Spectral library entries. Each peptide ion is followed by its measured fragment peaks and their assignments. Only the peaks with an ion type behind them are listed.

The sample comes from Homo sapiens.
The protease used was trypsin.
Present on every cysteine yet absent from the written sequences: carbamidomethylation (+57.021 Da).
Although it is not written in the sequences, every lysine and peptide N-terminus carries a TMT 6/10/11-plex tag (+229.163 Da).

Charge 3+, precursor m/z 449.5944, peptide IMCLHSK
[104.053,49] Imm-M
[110.072,999] Imm-H
[133.043,134] Imm-C(cam)
[225.098,15] internal-HS
[230.170,250] whole tag
[291.681,12] y_3-H2O++
[292.078,10] internal-MC
[300.687,28] y_3++
[315.260,78] a_1
[343.255,219] b_1
[376.276,163] y_1
[445.297,30] y_2-H2O
[463.308,587] y_2
[474.295,326] b_2
[582.354,40] y_3-H2O
[600.364,133] y_3
[606.330,165] a_3
[634.325,436] b_3
[719.416,93] a_4
[747.411,123] b_4
How sure: 99%

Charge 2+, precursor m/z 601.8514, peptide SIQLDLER
[101.071,53] Imm-Q
[102.055,44] Imm-E
[158.092,87] y_1-NH3
[175.119,999] y_1
[201.123,57] internal-LD-CO
[215.139,44] internal-LE-CO
[229.118,64] internal-LD
[230.170,885] whole tag
[243.132,55] internal-LE
[289.207,46] a_1
[304.163,63] y_2
[317.203,292] b_1
[417.246,693] y_3
[430.286,243] b_2
[558.344,429] b_3
[671.433,80] b_4
[769.421,49] b_5-NH3
[773.420,52] y_6
[786.457,839] b_5
[899.544,89] b_6
[1028.573,68] b_7
How sure: 99%